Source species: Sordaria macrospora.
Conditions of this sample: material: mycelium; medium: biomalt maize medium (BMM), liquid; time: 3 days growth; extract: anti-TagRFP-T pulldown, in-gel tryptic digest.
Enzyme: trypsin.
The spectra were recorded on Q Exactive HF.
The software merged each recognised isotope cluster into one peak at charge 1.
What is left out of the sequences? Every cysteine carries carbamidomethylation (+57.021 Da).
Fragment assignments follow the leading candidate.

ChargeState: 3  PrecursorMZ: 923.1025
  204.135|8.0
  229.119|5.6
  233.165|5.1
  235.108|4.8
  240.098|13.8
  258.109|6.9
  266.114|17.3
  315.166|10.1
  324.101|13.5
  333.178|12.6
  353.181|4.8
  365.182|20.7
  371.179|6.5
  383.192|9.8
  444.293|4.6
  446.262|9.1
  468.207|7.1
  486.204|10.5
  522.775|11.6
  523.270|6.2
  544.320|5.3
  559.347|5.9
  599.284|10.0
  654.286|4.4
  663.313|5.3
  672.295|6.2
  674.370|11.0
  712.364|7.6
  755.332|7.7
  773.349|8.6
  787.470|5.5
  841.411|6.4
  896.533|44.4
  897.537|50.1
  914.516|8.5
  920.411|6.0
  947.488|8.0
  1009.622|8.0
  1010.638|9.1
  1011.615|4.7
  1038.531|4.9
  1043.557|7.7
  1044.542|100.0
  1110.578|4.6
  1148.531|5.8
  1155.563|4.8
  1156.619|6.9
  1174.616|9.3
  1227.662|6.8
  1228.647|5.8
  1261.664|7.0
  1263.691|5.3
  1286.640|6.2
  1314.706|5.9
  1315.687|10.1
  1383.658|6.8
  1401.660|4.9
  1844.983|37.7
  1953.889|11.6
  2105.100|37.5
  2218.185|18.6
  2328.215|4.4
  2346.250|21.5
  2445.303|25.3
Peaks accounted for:
mz,ion
1044.54,y9+
240.10,b2-H2O+
333.18,y3+
522.78,y9++
674.37,y6+
486.20,internal PCID
315.17,y3-H2O+
599.28,internal PCIDL
446.26,y4+
773.35,b6+
947.49,y8+
204.14,y2+
755.33,b6-H2O+
468.21,b4-H2O+
258.11,b2+
1383.66,y12-H2O+
672.30,b5+
1286.64,y11+
920.41,b7+
559.35,y5+
1148.53,b9+
1401.66,y12+
1155.56,y10-NH3+
353.18,b3-H2O+
654.29,b5-H2O+
Suggested sequence: EQIDWTFIDFADNQPCIDLIEGK
Match probability: 99%
Other contenders: none
Elemental formula: C124H183N29O41S | Monoisotopic mass: 2766.2847 Da | Mass error: +0.4 ppm | Backbone bonds with an ion: 14 of 22 | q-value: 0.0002 | Protein's organism: Sordaria macrospora | Measured neutral mass: 2766.286 Da | Stretches of unproven order: E1-Q2, I3-W5, I8-D9, F10-A11, N13-Q14, C16-I17, G22-K23